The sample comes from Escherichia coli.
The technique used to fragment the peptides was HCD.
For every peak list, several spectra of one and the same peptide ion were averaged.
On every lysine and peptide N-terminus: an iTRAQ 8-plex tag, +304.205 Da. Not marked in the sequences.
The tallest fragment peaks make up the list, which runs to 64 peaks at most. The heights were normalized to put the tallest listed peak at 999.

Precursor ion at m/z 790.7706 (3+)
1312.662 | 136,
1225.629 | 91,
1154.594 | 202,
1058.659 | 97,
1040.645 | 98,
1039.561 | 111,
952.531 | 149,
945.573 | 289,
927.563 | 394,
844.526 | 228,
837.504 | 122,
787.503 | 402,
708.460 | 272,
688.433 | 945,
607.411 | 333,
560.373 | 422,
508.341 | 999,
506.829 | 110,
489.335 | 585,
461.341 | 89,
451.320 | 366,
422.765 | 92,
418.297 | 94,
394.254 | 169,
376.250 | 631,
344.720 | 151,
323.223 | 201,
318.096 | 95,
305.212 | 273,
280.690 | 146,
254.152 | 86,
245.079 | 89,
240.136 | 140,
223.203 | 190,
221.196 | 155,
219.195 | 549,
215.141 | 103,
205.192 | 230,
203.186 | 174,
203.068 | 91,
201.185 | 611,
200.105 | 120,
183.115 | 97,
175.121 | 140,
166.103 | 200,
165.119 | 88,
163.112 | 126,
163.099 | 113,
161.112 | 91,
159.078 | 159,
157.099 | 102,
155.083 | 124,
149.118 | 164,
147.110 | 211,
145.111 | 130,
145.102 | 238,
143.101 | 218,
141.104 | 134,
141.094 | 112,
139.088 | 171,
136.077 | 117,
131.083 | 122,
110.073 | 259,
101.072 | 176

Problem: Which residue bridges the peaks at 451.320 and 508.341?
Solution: The gap amounts to 57.021; the matching residue is glycine (G) at residue mass 57.021.

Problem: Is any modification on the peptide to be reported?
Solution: Yes, this peptide carries deamidation on N11.

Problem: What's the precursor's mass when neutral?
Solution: It comes to 2369.290 Da, via (m/z − 1.00728) × 3.

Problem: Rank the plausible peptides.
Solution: AIAQVGTISAN[Deamidated]SDETVGK
Probability correct: 0.99

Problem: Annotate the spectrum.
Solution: 451.320 [y1 +K], 508.341 [y2 +G], 607.411 [y3 +V], 708.460 [y4 +T], 837.504 [y5 +E], 952.531 [y6 +D], 1039.561 [y7 +S], 1154.594 [y8 +N[Deamidated]], 1225.629 [y9 +A], 1312.662 [y10 +S], 376.250 [b1 +A], 489.335 [b2 +I], 560.373 [b3 +A], 688.433 [b4 +Q], 787.503 [b5 +V], 844.526 [b6 +G], 945.573 [b7 +T], 1058.659 [b8 +I], 927.563 [b7-H2O], 1040.645 [b8-H2O], 461.341 [a2], 131.083 [int GT-CO], 157.099 [int VG], 159.078 [int GT], 200.105 [int AQ], 203.068 [int N[Deamidated]S], 215.141 [int TI], 245.079 [int DE], 318.096 [int N[Deamidated]SD], 101.072 [immonium Q], 305.212 [whole tag]

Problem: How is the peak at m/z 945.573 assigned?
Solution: The signal at m/z 945.573 is annotated b7: the first 7 residues (AIAQVGT), charge 1+.

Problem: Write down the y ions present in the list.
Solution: y1, y2, y3, y4, y5, y6, y7, y8, y9 and y10.